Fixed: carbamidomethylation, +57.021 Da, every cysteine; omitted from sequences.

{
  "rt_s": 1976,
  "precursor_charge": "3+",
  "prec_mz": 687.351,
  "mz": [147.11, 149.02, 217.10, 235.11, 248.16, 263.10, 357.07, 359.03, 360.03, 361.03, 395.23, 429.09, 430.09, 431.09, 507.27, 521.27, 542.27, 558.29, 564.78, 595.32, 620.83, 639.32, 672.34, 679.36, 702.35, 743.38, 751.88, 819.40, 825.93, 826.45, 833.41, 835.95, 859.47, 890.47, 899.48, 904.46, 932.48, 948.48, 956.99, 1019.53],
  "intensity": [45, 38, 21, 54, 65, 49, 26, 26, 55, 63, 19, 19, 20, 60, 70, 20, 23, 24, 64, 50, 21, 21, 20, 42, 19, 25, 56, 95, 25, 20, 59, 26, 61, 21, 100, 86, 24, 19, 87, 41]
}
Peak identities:
- 147.11: y1
- 235.11: a2
- 248.16: y2
- 263.10: b2
- 395.23: y3
- 521.27: b8^2+
- 558.29: y4
- 564.78: b9^2+
- 672.34: y5
- 679.36: b5
- 743.38: b12-NH3^2+
- 751.88: b12^2+
- 819.40: y6
- 825.93: y13^2+
- 833.41: b13^2+
- 890.47: y14-H2O^2+
- 899.48: y14^2+
- 904.46: b7
- 932.48: y7
- 948.48: b15-H2O^2+
- 956.99: y15^2+
- 1019.53: y8
Interpretation: FDFLRPQHSLFNYFTK (prob. 99%)
Formula: C100H138N24O24 | Explained intensity: 62% | Cleavages seen: 13 of 15 | Source protein: Splicing factor 3A subunit 1 (SF3A1, Q15459) | Organism: Homo sapiens

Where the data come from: The sample analysed here came from Homo sapiens. Deep proteome profiling of two hepatocellular carcinoma cell lines, Hep3B and MHCC97H, for the Chinese Human Proteome Project covering chromosomes 1, 8 and 20. Each cell line lysate was digested and separated into 24 fractions, and each was analysed in two technical replicates. Recorded for this sample: run type: fraction series; strain: Hep3B; material: cells; health: hepatocellular carcinoma; method: Q Exactive, data-dependent LC-MS/MS; fraction: fraction 22. MS2 fragmentation method: HCD.